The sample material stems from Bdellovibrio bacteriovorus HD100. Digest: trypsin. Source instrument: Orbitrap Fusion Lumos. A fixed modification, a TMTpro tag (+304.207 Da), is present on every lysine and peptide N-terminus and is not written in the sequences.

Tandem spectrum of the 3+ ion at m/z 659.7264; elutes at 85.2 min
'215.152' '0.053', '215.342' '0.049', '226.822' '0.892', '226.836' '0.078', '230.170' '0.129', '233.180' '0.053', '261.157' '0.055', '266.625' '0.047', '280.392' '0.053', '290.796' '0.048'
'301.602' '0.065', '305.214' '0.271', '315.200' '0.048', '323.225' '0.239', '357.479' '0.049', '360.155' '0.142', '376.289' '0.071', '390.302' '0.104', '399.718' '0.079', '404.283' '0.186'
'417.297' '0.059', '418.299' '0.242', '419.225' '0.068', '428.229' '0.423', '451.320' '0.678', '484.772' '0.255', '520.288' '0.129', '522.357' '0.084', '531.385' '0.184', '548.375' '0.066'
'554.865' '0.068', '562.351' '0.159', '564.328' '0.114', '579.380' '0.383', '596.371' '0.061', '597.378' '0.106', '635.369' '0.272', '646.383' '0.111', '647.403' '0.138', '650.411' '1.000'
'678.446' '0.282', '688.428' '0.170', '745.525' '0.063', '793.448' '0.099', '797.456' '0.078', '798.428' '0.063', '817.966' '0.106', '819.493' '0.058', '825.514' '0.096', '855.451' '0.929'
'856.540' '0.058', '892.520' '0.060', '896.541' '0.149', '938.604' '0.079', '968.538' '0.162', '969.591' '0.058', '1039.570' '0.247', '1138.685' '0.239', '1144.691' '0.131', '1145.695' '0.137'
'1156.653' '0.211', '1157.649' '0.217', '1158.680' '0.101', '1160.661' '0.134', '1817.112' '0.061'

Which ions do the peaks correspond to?
305.214  intact tag
451.320  y1
562.351  y2-NH3
564.328  b3
579.380  y2
635.369  b4
678.446  y3
798.428  b5
825.514  y4
855.451  b6
938.604  y5
968.538  b7
1039.570  b8

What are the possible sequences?
TGTAYGLALFVQK (almost certain, 99%)

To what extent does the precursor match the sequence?
Error in ppm: -0.9 (calculated m/z 659.7270).